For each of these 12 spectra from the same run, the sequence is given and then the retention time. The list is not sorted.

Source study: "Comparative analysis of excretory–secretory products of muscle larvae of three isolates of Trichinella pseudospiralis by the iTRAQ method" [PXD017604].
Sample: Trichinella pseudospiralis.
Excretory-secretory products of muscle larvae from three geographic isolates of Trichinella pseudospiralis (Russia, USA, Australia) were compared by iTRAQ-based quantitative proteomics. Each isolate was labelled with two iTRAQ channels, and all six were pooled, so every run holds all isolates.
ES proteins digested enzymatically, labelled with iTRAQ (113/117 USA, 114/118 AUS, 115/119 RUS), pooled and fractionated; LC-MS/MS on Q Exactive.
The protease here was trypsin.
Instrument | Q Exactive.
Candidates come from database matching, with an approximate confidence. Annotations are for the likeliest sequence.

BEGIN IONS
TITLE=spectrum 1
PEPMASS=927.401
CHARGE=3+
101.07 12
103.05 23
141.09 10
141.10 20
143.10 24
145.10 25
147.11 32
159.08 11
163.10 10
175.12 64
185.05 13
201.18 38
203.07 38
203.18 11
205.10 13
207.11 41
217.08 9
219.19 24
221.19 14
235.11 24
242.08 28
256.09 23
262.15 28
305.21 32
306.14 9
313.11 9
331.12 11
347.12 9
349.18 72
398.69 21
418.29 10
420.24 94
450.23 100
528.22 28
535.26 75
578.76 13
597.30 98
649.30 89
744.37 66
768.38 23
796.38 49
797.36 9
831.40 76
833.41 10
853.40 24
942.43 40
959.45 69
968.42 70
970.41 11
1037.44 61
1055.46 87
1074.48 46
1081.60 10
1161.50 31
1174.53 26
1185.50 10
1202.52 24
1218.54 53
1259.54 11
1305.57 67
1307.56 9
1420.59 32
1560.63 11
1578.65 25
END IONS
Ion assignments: 175.12 [y1], 262.15 [y2], 349.18 [y3], 450.23 [y4], 597.30 [y5], 744.37 [y6], 831.40 [y7], 959.45 [y8], 1074.48 [y9], 1161.50 [y10], 1218.54 [y11], 1305.57 [y12], 1420.59 [y13], 1578.65 [y15], 420.24 [b1], 535.26 [b2], 649.30 [b3], 796.38 [b4], 853.40 [b5], 968.42 [b6], 1055.46 [b7], 1202.52 [b8], 1259.54 [b9], 942.43 [y8-17], 1560.63 [y15-18], 1037.44 [b7-18], 1185.50 [b8-17], 768.38 [a4], 1174.53 [a8], 159.08 [GT internal], 185.05 [DS-18 internal], 203.07 [DS internal], 205.10 [FG internal], 207.11 [SF-28 internal], 217.08 [TD internal], 235.11 [SF internal], 306.14 [FGT internal], 313.11 [SDQ-18 internal], 331.12 [SDQ internal], 347.12 [DSGS internal], 101.07 [imm. Q]
Match: [iTRAQ8plex]-N[Deamidated]N[Deamidated]NFGDSFGTDSGSDQSFFTSSR
ID confidence: probable, 95%
Recorded at 44.8 min

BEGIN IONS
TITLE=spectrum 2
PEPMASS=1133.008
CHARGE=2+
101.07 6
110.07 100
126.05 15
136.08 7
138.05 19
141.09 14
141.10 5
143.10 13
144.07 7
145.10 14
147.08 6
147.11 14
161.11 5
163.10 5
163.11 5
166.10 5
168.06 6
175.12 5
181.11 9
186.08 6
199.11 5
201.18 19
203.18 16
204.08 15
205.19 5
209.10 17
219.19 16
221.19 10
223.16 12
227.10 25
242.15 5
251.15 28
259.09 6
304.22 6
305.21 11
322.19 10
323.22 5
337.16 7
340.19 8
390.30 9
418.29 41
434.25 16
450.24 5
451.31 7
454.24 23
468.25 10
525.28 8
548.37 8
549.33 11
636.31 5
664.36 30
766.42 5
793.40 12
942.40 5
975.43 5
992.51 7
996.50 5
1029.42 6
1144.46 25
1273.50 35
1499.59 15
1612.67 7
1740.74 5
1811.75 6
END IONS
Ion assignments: 147.08 [y1], 454.24 [y4], 525.28 [y5], 766.42 [y7], 992.51 [y9], 418.29 [b1], 549.33 [b2], 664.36 [b3], 793.40 [b4], 942.40 [b5], 1029.42 [b6], 1144.46 [b7], 1273.50 [b8], 1499.59 [b10], 1612.67 [b11], 1740.74 [b12], 1811.75 [b13], 636.31 [y6-17], 390.30 [a1], 181.11 [AH-28 internal], 199.11 [EP-28 internal], 209.10 [AH internal], 223.16 [HL-28 internal], 227.10 [EP internal], 242.15 [IQ internal], 251.15 [HL internal], 322.19 [AHL internal], 337.16 [QAH internal], 340.19 [PEI internal], 450.24 [IQAH internal], 468.25 [PEIQ internal], 101.07 [imm. Q], 110.07 [imm. H]
Match: [iTRAQ8plex]-LMDEC[Methylthio]SDEPEIQAHLGQ
ID confidence: confident, 99%
Recorded at 48.9 min

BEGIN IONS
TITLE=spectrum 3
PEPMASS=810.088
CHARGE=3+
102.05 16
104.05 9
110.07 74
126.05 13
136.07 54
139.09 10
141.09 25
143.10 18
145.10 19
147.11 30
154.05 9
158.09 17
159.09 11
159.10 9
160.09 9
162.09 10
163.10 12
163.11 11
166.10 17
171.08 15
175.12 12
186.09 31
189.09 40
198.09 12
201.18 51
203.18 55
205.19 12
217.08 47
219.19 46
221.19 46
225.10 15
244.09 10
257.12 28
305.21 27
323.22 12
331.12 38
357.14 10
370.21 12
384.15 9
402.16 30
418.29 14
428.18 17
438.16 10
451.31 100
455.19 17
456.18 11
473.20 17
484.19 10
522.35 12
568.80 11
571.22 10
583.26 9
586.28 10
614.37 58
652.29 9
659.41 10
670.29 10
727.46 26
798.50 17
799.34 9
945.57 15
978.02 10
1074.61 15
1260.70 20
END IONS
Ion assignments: 451.31 [y1], 614.37 [y2], 727.46 [y3], 798.50 [y4], 945.57 [y5], 1074.61 [y6], 1260.70 [y8], 217.08 [b2], 331.12 [b3], 402.16 [b4], 473.20 [b5], 586.28 [b6], 384.15 [b4-18], 455.19 [b5-18], 456.18 [b5-17], 189.09 [a2], 158.09 [NA-28 internal], 186.09 [NA internal], 225.10 [HS internal], 244.09 [EN internal], 257.12 [NAA internal], 370.21 [NAAL internal], 102.05 [imm. E], 104.05 [imm. M], 110.07 [imm. H], 136.07 [imm. Y]
Match: SENAALVGSAMHSVEFALYK[iTRAQ8plex]
ID confidence: confident, 99%
Recorded at 51.4 min

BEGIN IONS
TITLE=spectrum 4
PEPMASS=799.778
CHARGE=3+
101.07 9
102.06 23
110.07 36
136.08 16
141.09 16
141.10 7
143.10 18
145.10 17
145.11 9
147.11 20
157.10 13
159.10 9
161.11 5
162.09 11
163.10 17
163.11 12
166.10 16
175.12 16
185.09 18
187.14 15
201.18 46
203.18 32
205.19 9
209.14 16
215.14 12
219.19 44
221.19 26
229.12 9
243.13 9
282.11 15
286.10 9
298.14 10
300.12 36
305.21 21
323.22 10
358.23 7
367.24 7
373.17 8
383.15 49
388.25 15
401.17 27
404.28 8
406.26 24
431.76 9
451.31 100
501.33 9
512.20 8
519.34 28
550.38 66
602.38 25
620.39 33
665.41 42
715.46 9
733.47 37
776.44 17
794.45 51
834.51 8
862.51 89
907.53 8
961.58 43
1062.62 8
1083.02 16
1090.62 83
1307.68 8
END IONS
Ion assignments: 451.31 [y1], 550.38 [y2], 665.41 [y3], 794.45 [y4], 907.53 [y5], 1307.68 [y9], 406.26 [b1], 519.34 [b2], 620.39 [b3], 733.47 [b4], 862.51 [b5], 961.58 [b6], 1090.62 [b7], 776.44 [y4-18], 501.33 [b2-18], 602.38 [b3-18], 715.46 [b4-18], 157.10 [PS-28 internal], 185.09 [PS internal], 187.14 [IT-28 internal], 215.14 [IT internal], 229.12 [EV internal], 243.13 [LE internal], 282.11 [PSD-18 internal], 300.12 [PSD internal], 401.17 [PSDT internal], 102.06 [imm. E], 305.21 [whole tag]
Match: [iTRAQ8plex]-TITLEVEPSDTIQ[Deamidated]N[Deamidated]VK[iTRAQ8plex]
ID confidence: confident, 99%
Recorded at 42.6 min

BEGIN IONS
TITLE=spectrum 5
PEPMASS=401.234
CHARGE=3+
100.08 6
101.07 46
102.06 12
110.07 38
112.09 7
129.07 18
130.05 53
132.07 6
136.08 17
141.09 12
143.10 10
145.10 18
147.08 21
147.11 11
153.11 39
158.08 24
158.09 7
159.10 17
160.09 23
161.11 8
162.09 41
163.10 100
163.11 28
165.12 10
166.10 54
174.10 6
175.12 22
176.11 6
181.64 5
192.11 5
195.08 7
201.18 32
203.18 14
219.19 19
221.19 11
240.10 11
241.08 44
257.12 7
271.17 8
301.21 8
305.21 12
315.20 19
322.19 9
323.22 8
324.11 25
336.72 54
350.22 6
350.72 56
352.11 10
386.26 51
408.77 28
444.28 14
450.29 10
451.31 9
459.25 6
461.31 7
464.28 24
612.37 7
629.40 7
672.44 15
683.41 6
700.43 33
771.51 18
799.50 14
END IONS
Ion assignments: 147.08 [y1], 461.31 [b1], 629.40 [b3], 315.20 [b3^2+], 700.43 [b4], 350.72 [b4^2+], 799.50 [b5], 464.28 [b6^2+], 129.07 [y1-18], 130.05 [y1-17], 257.12 [y2-18], 271.17 [b2-17^2+], 612.37 [b3-17], 683.41 [b4-17], 672.44 [a4], 771.51 [a5], 101.07 [imm. Q], 112.09 [imm. R-17], 305.21 [whole tag]
Match: [iTRAQ8plex]-RPAAVQQQ
ID confidence: confident, 99%
Recorded at 16.2 min

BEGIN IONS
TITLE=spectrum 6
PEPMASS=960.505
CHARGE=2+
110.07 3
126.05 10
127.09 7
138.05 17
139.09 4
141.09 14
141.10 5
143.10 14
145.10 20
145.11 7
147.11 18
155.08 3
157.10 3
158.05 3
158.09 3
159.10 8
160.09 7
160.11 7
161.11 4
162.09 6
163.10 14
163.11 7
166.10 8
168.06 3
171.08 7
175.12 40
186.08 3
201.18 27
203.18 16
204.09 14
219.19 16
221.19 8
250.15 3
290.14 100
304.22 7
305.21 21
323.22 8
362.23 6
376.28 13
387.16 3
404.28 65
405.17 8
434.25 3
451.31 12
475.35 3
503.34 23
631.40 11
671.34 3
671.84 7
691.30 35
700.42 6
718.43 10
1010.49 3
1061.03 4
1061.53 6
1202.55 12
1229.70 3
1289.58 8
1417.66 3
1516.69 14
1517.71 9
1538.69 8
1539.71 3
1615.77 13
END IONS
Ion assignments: 175.12 [y1], 290.14 [y2], 405.17 [y3], 691.30 [y6], 1202.55 [y11], 1289.58 [y12], 1417.66 [y13], 1516.69 [y14], 404.28 [b1], 503.34 [b2], 631.40 [b3], 718.43 [b4], 1229.70 [b9], 158.09 [y1-17], 387.16 [y3-18], 700.42 [b4-18], 376.28 [a1], 475.35 [a2]
Match: [iTRAQ8plex]-VVQSPVTVDGTQN[Deamidated]DR
ID confidence: confident, 99%
Recorded at 30.4 min

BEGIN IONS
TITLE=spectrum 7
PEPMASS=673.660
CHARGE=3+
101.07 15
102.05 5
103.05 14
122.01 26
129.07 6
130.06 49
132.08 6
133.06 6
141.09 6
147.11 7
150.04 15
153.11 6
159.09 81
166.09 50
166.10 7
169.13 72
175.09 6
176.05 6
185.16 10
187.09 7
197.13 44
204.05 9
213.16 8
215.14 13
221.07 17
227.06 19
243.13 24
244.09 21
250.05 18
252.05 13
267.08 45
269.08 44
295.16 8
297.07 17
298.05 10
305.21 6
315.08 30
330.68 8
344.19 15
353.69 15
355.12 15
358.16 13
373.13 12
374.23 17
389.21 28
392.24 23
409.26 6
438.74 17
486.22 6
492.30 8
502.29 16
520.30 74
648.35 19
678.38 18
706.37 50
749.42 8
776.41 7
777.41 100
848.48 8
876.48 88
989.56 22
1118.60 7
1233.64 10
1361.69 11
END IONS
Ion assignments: 166.09 [y1], 315.08 [y2], 392.24 [b1], 520.30 [b2], 706.37 [b3], 777.41 [b4], 876.48 [b5], 989.56 [b6], 1118.60 [b7], 1233.64 [b8], 1361.69 [b9], 297.07 [y2-18], 502.29 [b2-18], 492.30 [a2], 678.38 [a3], 749.42 [a4], 848.48 [a5], 169.13 [PV-28 internal], 185.16 [VI-28 internal], 197.13 [PV internal], 213.16 [VI internal], 215.14 [IE-28 internal], 243.13 [IE internal], 244.09 [DQ internal], 344.19 [PVF internal], 355.12 [EDQ-18 internal], 358.16 [IED internal], 373.13 [EDQ internal], 486.22 [IEDQ internal], 101.07 [imm. Q], 102.05 [imm. E], 159.09 [imm. W], 305.21 [whole tag]
Match: [iTRAQ8plex]-SQWAVIEDQPVFC[Methylthio]F
ID confidence: confident, 99%
Recorded at 53.6 min

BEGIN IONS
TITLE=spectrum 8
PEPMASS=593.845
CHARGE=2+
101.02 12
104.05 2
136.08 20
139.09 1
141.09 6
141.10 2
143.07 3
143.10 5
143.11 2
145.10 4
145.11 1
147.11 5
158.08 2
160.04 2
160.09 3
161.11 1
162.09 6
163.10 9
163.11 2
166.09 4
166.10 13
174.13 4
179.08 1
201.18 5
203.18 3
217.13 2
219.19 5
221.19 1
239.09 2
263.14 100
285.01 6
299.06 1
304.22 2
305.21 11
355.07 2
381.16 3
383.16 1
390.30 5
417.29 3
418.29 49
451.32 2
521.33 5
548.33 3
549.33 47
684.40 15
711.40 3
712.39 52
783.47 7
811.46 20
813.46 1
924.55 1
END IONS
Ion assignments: 166.09 [y1], 263.14 [y2], 418.29 [b1], 549.33 [b2], 712.39 [b3], 811.46 [b4], 924.55 [b5], 390.30 [a1], 521.33 [a2], 684.40 [a3], 783.47 [a4], 104.05 [imm. M], 136.08 [imm. Y], 305.21 [whole tag]
Match: [iTRAQ8plex]-IMYVIPF
ID confidence: probable, 95%
Recorded at 53.8 min

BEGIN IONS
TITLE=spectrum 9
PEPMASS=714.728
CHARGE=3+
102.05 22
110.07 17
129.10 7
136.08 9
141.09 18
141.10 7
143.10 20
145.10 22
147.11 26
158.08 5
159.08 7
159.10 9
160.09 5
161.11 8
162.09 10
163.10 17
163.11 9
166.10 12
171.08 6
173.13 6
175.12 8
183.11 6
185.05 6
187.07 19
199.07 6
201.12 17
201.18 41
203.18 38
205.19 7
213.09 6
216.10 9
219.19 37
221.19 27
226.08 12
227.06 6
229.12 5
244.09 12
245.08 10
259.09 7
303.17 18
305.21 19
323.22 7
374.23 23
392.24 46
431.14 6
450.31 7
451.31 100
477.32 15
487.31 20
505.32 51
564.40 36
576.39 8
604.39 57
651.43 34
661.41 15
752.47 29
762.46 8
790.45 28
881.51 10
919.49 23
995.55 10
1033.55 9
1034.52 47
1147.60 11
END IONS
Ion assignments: 451.31 [y1], 564.40 [y2], 651.43 [y3], 752.47 [y4], 881.51 [y5], 995.55 [y6], 392.24 [b1], 505.32 [b2], 604.39 [b3], 661.41 [b4], 790.45 [b5], 919.49 [b6], 1034.52 [b7], 1147.60 [b8], 487.31 [b2-18], 477.32 [a2], 576.39 [a3], 762.46 [a5], 159.08 [GE-28 internal], 173.13 [SL-28 internal], 183.11 [SL-18 internal], 187.07 [GE internal], 201.12 [SL internal], 227.06 [EN[Deamidated]-18 internal], 229.12 [N[Deamidated]L internal], 245.08 [EN[Deamidated] internal], 259.09 [EE internal], 102.05 [imm. E]
Match: [iTRAQ8plex]-SIVGEEN[Deamidated]LNETSLK[iTRAQ8plex]
ID confidence: confident, 99%
Recorded at 37.3 min

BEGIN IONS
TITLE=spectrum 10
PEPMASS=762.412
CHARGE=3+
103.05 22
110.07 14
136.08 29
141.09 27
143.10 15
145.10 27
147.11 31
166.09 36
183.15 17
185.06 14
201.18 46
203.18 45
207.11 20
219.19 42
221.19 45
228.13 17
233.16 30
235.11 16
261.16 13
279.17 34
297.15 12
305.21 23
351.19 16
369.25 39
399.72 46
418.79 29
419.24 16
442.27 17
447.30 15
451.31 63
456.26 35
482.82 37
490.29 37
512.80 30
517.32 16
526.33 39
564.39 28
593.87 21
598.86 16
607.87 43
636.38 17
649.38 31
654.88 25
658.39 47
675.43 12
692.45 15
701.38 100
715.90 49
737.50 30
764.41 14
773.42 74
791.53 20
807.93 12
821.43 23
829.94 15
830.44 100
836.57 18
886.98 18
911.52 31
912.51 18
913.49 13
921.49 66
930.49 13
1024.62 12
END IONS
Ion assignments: 166.09 [y1], 279.17 [y2], 737.50 [b1], 369.25 [b1^2+], 836.57 [b2], 418.79 [b2^2+], 447.30 [b3^2+], 482.82 [b4^2+], 526.33 [b5^2+], 607.87 [b6^2+], 658.39 [b7^2+], 715.90 [b8^2+], 773.42 [b9^2+], 830.44 [b10^2+], 886.98 [b11^2+], 930.49 [b12^2+], 261.16 [y2-18], 517.32 [b5-18^2+], 598.86 [b6-18^2+], 649.38 [b7-18^2+], 764.41 [b9-18^2+], 821.43 [b10-18^2+], 921.49 [b12-18^2+], 207.11 [SF-28 internal], 228.13 [NL internal], 235.11 [SF internal], 136.08 [imm. Y], 305.21 [whole tag]
Match: [iTRAQ8plex]-K[iTRAQ8plex]VGASYTN[Deamidated]DNLSFLF
ID confidence: confident, 98%
Recorded at 52.5 min

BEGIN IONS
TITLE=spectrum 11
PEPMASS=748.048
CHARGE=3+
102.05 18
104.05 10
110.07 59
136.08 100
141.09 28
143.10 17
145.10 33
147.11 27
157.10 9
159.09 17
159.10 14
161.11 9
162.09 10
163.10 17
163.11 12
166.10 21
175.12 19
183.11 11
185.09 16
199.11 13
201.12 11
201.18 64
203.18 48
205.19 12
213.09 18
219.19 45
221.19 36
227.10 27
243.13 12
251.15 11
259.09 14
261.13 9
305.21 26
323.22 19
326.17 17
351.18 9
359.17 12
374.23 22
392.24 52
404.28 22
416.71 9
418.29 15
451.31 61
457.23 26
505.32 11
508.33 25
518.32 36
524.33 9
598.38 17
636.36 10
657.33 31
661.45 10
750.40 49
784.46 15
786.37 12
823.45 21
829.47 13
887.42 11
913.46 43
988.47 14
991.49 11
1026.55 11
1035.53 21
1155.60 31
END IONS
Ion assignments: 451.31 [y1], 508.33 [y2], 657.33 [y3], 786.37 [y4], 887.42 [y5], 988.47 [y6], 392.24 [b1], 636.36 [b3], 750.40 [b4], 913.46 [b5], 1026.55 [b6], 1155.60 [b7], 359.17 [PFN internal], 102.05 [imm. E], 136.08 [imm. Y], 305.21 [whole tag]
Match: [iTRAQ8plex]-SPFNYLEVTTEC[Methylthio]GK[iTRAQ8plex]
ID confidence: confident, 99%
Recorded at 51.5 min

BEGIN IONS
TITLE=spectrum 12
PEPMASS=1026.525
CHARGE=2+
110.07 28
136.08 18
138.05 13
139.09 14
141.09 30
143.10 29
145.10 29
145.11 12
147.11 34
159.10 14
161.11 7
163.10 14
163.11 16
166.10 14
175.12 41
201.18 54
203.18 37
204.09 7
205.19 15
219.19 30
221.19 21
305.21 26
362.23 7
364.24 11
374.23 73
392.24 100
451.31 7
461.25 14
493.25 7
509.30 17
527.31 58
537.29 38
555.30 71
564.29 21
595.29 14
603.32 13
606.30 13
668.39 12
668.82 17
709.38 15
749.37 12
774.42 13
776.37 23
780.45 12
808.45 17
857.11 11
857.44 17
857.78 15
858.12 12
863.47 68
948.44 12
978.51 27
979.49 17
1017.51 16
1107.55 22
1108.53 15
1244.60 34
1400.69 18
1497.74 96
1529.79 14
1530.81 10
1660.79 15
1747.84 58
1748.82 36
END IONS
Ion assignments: 175.12 [y1], 461.25 [y4], 603.32 [y6], 863.47 [y8], 1244.60 [y11], 1400.69 [y13], 1497.74 [y14], 749.37 [y14^2+], 1660.79 [y15], 392.24 [b1], 555.30 [b2], 709.38 [b4], 808.45 [b5], 595.29 [b8^2+], 668.82 [b9^2+], 537.29 [b2-18], 364.24 [a1], 527.31 [a2], 780.45 [a5], 1017.51 [p-18^2+], 110.07 [imm. H], 136.08 [imm. Y]
Match: [iTRAQ8plex]-SYPGVHEDFIAAASQR
ID confidence: confident, 99%
Recorded at 35.2 min